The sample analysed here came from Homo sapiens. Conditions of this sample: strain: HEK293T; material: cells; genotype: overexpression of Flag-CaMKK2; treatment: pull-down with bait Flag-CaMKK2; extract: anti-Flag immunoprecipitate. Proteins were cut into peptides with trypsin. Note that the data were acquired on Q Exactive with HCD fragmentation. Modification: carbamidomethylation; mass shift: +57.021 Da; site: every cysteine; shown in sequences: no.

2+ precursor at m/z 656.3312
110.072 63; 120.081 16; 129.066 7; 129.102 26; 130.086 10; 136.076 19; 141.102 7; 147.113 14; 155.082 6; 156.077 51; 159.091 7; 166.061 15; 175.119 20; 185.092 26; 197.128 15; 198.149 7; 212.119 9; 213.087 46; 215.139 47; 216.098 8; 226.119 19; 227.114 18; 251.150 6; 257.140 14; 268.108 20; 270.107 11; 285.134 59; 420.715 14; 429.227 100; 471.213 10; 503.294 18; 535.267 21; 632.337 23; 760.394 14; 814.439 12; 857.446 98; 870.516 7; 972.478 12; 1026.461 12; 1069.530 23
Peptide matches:
  ELPDPQESIQR (0.99)
Modified residues: none
Formula: C55H90N16O21
Theoretical neutral mass: 1310.6466 Da
Explained intensity: 52%
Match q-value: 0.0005
Species: Bos taurus
Fragment annotation:
m/z 175.119: y1 +R
m/z 503.294: y4 +SIQ
m/z 632.337: y5 +E
m/z 760.394: y6 +Q
m/z 857.446: y7 +P
m/z 429.227: y7++
m/z 972.478: y8 +D
m/z 1069.530: y9 +P
m/z 535.267: y9++
m/z 420.715: y7-NH3++
m/z 215.139: a2
m/z 185.092: int(PD-CO)
m/z 213.087: int(PD)
m/z 226.119: int(PQ)